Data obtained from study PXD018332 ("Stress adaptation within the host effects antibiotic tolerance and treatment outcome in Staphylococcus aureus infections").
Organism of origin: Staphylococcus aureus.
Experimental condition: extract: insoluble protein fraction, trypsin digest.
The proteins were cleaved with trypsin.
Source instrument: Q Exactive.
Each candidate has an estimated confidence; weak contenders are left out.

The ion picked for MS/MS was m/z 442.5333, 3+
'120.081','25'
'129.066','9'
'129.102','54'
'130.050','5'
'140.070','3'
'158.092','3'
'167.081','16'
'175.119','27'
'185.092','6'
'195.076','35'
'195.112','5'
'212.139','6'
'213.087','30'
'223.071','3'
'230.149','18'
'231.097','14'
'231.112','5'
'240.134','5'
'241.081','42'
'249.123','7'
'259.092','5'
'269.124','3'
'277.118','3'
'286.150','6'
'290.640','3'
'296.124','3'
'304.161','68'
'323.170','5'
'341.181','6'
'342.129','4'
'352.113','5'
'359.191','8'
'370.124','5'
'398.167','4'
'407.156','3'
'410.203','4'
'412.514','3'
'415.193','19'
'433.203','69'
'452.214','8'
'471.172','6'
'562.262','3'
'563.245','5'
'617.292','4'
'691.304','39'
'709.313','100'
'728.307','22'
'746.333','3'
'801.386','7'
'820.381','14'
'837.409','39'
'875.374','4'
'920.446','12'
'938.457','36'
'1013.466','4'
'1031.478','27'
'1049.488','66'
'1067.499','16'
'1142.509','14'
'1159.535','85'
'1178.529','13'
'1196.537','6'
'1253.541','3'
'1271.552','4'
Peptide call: EEETKEFEER, probability 99%
Calculated mass: 1324.5783 Da; Precursor mass error: -0.2 ppm; Backbone bonds with an ion: 9 of 9; Observed mass: 1324.578 Da; Residues whose order the peaks leave open: none
Peaks accounted for:
'120.081','25' "immonium F"
'129.066','9' "?"
'129.102','54' "?"
'130.050','5' "?"
'140.070','3' "?"
'158.092','3' "y1-NH3+"
'167.081','16' "?"
'175.119','27' "y1+"
'185.092','6' "?"
'195.076','35' "?"
'195.112','5' "?"
'212.139','6' "TK-H2O internal"
'213.087','30' "?"
'223.071','3' "?"
'230.149','18' "TK internal"
'231.097','14' "a2+"
'231.112','5' "?"
'240.134','5' "?"
'241.081','42' "b2-H2O+"
'249.123','7' "EF-CO internal"
'259.092','5' "b2+"
'269.124','3' "?"
'277.118','3' "EF internal"
'286.150','6' "y2-H2O+"
'290.640','3' "y4++"
'296.124','3' "?"
'304.161','68' "y2+"
'323.170','5' "?"
'341.181','6' "ETK-H2O internal"
'342.129','4' "?"
'352.113','5' "?"
'359.191','8' "ETK internal"
'370.124','5' "b3-H2O+"
'398.167','4' "?"
'407.156','3' "?"
'410.203','4' "y6-H2O++"
'412.514','3' "?"
'415.193','19' "y3-H2O+"
'433.203','69' "y3+"
'452.214','8' "?"
'471.172','6' "b4-H2O+"
'562.262','3' "y4-H2O+"
'563.245','5' "y4-NH3+"
'617.292','4' "?"
'691.304','39' "y5-H2O+"
'709.313','100' "y5+"
'728.307','22' "b6-H2O+"
'746.333','3' "?"
'801.386','7' "?"
'820.381','14' "y6-NH3+"
'837.409','39' "y6+"
'875.374','4' "b7-H2O+"
'920.446','12' "y7-H2O+"
'938.457','36' "y7+"
'1013.466','4' "?"
'1031.478','27' "?"
'1049.488','66' "y8-H2O+"
'1067.499','16' "y8+"
'1142.509','14' "?"
'1159.535','85' "?"
'1178.529','13' "y9-H2O+"
'1196.537','6' "y9+"
'1253.541','3' "?"
'1271.552','4' "?"